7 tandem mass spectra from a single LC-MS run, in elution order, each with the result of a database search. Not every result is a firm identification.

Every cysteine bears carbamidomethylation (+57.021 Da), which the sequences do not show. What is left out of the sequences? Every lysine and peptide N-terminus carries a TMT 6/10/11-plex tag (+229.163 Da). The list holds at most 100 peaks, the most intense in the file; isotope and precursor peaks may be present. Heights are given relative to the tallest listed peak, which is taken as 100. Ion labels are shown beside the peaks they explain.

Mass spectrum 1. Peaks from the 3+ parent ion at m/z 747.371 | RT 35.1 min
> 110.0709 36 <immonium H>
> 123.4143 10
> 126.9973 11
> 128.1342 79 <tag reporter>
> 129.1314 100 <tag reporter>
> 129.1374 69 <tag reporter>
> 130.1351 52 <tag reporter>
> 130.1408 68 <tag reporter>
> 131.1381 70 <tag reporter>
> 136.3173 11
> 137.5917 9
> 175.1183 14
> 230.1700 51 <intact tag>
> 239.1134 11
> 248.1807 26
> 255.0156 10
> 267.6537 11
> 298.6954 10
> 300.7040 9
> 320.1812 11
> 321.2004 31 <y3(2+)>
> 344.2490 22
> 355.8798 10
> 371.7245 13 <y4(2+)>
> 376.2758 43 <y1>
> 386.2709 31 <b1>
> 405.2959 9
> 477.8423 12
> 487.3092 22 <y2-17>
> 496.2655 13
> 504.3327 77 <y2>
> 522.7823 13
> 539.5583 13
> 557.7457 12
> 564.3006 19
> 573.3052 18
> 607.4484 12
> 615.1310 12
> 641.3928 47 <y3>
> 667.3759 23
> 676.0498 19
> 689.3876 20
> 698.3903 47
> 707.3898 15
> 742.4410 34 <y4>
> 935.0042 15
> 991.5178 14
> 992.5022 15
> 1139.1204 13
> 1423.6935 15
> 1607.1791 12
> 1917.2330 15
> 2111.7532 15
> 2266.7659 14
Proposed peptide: RTHS(+79.97)AGT(+79.97)SPTITHQK
Reliability: 0.15
Other contenders: RTHS(+79.97)AGTS(+79.97)PTITHQK (prob. 0.15); RT(+79.97)HS(+79.97)AGTSPTITHQK (prob. 0.10); RTHSAGT(+79.97)S(+79.97)PTITHQK (prob. 0.10)
These differ only in where the modification sits.

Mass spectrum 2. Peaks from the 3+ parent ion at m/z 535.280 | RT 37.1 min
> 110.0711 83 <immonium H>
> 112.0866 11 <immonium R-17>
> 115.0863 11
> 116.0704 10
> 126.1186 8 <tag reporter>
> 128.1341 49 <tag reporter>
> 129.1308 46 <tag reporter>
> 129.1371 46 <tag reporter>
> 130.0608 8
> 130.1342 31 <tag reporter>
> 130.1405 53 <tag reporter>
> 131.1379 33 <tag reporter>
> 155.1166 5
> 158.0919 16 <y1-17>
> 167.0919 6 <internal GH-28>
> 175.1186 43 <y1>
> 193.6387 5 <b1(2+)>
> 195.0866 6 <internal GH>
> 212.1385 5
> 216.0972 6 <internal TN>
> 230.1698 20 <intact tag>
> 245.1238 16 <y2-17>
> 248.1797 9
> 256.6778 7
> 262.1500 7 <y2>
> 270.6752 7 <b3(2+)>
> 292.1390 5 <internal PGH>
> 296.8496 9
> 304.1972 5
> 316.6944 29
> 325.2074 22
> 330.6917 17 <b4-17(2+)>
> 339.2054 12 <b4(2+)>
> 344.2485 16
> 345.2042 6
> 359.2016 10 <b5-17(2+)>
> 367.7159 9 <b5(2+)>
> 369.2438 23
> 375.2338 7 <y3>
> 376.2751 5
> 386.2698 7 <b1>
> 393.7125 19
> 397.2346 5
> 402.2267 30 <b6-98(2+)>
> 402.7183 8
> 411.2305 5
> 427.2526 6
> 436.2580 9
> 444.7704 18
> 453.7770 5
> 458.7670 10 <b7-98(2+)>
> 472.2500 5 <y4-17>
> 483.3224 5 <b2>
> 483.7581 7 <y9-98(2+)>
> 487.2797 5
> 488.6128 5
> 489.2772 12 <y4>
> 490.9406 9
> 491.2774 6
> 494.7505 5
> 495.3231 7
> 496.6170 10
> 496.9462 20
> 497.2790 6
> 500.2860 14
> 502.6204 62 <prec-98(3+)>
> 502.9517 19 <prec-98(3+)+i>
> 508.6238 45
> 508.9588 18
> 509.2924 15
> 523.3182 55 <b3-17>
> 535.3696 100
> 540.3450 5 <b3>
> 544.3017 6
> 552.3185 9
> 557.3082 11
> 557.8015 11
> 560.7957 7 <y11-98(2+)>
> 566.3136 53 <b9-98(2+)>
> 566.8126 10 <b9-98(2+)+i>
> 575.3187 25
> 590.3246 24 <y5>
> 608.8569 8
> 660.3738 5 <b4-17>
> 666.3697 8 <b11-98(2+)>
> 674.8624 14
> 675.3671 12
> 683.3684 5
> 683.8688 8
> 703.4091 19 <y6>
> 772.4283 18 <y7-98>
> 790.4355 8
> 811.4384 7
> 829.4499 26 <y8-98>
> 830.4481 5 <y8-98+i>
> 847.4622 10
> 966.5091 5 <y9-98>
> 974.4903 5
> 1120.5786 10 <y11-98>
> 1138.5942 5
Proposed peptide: RPGHGS(+79.97)LTNISR
Reliability: 0.99
Chemical formula: C61[13C]4H112N22[15N]O22P
Bond coverage: 11 of 11
Order not shown by the fragments: none

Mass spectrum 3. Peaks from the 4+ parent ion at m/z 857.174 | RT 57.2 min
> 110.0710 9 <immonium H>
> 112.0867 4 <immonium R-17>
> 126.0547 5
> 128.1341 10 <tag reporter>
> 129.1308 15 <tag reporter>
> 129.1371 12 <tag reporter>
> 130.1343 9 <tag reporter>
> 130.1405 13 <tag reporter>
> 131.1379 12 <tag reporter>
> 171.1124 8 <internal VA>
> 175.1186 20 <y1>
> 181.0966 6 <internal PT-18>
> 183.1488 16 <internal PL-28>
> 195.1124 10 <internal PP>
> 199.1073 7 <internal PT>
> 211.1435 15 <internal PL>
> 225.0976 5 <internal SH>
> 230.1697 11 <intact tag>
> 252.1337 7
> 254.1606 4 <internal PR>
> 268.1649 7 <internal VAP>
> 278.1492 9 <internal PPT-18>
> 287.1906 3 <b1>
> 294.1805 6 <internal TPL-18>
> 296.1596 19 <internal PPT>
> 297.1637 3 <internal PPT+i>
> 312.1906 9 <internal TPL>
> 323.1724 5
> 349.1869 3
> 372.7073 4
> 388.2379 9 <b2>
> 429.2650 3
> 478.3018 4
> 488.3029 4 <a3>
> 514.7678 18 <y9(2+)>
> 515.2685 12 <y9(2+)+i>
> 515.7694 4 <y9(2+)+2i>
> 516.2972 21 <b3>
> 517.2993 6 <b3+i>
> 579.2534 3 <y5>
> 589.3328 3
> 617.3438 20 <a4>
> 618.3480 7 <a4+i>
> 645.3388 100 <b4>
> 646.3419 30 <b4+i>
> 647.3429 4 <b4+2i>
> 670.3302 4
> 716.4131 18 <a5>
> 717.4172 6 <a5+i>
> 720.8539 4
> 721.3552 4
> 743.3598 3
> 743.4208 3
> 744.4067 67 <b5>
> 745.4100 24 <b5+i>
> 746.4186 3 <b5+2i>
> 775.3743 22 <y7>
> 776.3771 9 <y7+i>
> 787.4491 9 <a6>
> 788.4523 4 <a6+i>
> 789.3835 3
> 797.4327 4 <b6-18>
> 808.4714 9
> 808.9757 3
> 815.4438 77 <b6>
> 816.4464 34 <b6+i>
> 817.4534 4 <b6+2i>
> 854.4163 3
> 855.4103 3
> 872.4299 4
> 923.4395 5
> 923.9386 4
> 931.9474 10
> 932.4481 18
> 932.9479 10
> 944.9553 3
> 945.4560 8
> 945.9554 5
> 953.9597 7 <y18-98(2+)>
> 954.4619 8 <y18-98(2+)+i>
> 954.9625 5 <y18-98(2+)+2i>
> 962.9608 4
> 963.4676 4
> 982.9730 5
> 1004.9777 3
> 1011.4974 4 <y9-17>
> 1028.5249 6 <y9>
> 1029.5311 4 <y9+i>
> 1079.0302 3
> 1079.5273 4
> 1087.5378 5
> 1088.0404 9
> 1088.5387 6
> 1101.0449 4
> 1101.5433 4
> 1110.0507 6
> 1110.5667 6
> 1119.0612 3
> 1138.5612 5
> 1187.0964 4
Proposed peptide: GTQEVAPPTPLTPTSHTANTS(+79.97)PRPVSGMER
Reliability: 0.75
Other contenders: GTQEVAPPTPLTPTSHT(+79.97)ANTSPRPVSGMER (prob. 0.05)
These differ only in where the modification sits.

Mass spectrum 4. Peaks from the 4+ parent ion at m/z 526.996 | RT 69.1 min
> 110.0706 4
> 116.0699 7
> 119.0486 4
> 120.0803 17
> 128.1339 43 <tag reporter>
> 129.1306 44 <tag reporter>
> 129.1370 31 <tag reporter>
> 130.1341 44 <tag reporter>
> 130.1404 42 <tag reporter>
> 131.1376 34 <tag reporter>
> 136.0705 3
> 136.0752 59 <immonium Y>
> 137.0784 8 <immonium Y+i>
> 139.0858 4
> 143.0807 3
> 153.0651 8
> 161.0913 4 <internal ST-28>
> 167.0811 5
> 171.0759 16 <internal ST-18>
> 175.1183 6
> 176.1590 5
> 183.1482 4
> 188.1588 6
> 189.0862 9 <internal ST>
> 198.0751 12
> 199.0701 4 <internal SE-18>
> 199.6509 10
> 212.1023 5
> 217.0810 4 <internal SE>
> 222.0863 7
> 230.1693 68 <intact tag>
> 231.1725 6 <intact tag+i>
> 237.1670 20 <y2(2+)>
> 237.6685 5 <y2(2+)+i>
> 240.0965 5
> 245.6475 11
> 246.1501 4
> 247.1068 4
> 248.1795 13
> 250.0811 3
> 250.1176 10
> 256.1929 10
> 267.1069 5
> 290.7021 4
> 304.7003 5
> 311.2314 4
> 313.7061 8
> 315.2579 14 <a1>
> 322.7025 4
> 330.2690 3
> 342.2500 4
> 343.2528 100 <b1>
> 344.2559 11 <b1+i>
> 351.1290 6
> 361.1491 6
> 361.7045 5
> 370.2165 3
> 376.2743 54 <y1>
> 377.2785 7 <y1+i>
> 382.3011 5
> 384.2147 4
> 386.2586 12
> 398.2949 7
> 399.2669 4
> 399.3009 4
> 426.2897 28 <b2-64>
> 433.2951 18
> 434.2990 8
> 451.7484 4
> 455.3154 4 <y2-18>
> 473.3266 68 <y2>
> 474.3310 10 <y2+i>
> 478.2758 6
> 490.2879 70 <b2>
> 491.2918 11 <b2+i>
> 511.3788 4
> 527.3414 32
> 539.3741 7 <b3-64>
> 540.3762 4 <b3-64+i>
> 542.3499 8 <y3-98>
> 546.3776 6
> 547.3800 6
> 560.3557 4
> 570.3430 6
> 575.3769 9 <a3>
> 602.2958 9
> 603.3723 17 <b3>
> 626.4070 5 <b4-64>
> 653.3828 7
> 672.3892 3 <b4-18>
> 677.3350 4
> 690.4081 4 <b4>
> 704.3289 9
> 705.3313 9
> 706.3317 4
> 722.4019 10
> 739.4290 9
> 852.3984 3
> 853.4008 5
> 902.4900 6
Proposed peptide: LM(+15.99)LSTSEYS(+79.97)QS(+79.97)PK
Reliability: 0.15
Other contenders: LM(+15.99)LST(+79.97)S(+79.97)EYSQSPK (prob. 0.15); LM(+15.99)LST(+79.97)SEYS(+79.97)QSPK (prob. 0.10); LM(+15.99)LSTSEY(+79.97)SQS(+79.97)PK (prob. 0.10)
These differ only in where the modification sits.

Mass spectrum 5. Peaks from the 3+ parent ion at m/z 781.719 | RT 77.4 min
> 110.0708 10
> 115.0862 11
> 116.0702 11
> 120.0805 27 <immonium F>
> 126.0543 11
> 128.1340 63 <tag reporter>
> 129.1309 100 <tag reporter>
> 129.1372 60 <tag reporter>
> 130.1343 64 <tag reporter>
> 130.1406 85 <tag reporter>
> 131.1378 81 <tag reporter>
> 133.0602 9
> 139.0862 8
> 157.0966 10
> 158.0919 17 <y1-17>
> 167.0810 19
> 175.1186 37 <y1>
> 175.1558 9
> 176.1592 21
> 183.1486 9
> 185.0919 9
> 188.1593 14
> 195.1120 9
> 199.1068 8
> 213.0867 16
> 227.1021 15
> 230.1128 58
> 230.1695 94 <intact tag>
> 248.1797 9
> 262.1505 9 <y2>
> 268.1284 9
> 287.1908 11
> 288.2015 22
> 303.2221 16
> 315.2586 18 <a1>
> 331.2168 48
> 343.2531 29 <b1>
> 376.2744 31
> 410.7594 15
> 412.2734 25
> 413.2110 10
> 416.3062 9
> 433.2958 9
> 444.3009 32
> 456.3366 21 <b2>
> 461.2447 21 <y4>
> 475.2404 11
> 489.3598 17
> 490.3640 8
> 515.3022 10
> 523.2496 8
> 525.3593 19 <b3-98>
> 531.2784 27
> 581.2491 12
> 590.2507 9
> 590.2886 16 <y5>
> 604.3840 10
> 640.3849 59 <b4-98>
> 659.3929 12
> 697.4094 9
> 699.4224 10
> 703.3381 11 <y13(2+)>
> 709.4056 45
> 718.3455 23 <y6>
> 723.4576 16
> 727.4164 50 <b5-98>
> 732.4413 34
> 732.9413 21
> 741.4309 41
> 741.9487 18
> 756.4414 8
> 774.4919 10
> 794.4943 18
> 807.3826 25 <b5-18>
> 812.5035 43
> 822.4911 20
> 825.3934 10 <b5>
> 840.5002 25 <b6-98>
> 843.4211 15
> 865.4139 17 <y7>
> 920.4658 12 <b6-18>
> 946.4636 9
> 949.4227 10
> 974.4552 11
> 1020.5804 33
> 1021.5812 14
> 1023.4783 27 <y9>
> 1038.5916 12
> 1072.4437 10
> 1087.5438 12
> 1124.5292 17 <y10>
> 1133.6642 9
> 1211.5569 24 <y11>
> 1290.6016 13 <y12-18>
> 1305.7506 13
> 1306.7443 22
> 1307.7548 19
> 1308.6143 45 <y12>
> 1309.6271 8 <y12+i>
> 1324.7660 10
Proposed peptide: LLS(+79.97)DSLPPSTGTFQEAQSR
Reliability: 0.99
Chemical formula: C95[13C]4H161N25[15N]O37P
Bond coverage: 14 of 18
Order not shown by the fragments: S3-S5, G11-T12, A16-Q17

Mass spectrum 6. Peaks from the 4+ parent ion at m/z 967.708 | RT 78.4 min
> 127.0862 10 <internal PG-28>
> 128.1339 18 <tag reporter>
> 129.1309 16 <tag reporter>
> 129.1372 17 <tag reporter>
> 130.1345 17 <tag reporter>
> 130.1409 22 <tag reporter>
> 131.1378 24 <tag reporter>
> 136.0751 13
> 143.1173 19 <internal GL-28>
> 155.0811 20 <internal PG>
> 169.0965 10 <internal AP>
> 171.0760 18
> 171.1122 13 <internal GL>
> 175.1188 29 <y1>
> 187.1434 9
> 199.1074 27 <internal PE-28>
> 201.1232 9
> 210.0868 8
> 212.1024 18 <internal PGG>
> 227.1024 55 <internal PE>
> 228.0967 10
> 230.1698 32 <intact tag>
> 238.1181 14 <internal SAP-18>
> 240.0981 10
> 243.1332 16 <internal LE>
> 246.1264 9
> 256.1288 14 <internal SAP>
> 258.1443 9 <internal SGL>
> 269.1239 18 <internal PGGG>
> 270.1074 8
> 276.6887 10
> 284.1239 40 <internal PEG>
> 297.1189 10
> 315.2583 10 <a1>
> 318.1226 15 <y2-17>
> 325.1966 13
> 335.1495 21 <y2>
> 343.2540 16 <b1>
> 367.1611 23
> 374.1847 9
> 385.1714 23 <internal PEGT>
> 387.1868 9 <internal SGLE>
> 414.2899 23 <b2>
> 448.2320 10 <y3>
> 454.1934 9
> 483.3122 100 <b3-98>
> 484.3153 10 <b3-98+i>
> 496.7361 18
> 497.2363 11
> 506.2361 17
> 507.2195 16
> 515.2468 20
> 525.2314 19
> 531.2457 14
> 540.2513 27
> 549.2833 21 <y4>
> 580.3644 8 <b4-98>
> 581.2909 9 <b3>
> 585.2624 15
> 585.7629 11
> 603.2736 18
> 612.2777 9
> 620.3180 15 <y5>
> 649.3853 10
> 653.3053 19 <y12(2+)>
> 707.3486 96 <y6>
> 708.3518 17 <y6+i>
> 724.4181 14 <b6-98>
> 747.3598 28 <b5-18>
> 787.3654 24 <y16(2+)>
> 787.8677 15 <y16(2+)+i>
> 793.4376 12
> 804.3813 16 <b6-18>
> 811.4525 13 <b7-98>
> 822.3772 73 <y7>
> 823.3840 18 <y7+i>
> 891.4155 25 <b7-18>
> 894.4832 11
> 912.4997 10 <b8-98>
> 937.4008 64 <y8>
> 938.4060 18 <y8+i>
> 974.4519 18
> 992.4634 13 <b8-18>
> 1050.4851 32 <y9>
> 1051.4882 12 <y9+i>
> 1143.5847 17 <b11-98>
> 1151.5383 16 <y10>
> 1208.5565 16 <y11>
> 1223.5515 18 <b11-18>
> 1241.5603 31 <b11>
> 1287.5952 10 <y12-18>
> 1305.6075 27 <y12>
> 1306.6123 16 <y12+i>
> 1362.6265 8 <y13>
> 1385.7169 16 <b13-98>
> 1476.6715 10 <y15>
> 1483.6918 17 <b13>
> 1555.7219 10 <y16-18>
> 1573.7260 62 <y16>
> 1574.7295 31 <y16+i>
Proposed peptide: LAS(+79.97)PSGSTSSGLEVVAPEGTSAPGGGPGTLDDSATICR
Reliability: 0.99
Chemical formula: C154[13C]4H261N43[15N]O64PS
Bond coverage: 20 of 37
Order not shown by the fragments: P4-G11, L12-E13, V14-A22

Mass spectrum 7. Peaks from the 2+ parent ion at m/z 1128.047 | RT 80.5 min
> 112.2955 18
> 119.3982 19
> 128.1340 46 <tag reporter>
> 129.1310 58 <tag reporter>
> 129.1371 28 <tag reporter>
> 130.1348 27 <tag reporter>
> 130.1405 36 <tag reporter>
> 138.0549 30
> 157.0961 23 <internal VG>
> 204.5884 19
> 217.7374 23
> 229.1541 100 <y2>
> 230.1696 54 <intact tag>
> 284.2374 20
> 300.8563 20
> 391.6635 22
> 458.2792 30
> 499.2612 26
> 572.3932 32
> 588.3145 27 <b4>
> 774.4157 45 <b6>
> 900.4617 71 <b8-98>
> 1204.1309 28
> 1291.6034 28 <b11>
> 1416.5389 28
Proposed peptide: SPSSSVGS(+79.97)PPVLYM(+15.99)QPSPL
Reliability: 0.90
Chemical formula: C94[13C]4H157N21[15N]O34PS
Bond coverage: 4 of 18
Order not shown by the fragments: S1-S4, S5-V6, G7-V11, L12-S17, P18-L19

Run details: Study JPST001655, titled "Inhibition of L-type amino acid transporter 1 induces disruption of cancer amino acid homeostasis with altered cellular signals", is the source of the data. The sample analysed here came from Homo sapiens. Phosphoproteomics of three human biliary tract cancer cell lines treated briefly with the LAT1 inhibitor JPH203 versus untreated controls. Cells were treated for 15 or 30 minutes to find immediate phosphorylation signaling changes. Experimental condition: material: biliary tract cancer cells; strain: KKU-100; time: 30 min; extract: Fe(III)-IMAC phosphopeptide enrichment. Proteolysis: trypsin. Instrument used: Q Exactive.